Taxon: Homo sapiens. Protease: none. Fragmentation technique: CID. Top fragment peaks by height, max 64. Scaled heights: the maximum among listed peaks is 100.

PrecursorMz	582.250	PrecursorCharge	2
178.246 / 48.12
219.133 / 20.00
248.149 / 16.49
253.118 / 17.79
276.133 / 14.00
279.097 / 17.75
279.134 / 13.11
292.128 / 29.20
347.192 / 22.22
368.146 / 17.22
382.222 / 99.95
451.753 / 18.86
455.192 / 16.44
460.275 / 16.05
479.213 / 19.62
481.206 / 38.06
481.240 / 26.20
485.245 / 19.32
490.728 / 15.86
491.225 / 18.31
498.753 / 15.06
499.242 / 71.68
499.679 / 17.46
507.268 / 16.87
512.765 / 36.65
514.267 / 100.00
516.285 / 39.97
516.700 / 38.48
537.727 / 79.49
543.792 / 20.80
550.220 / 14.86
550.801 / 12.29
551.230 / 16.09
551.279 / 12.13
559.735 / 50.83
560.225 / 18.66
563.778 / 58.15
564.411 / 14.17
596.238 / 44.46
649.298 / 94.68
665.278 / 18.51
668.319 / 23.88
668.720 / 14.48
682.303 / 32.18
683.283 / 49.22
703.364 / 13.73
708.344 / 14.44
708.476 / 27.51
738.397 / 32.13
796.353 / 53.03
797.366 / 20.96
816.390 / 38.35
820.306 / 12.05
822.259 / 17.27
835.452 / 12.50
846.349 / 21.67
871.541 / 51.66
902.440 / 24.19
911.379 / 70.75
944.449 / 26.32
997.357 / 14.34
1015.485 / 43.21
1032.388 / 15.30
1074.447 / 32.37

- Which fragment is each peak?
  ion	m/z
b8	911.379
b7	796.353
b5	596.238
b4	481.206
b9	1074.447
y7	846.349
y6-H2O	665.278
y2	253.118
y3	368.146

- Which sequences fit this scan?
  GM[+15.9949]IYDSLDYA
Confidence in the match: 99%

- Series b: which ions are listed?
  b4, b5, b7, b8 and b9.

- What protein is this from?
  Small ribosomal subunit protein eS24 (RPS24, P62847), residues 73 to 82.

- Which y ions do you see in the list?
  y2, y3 and y7.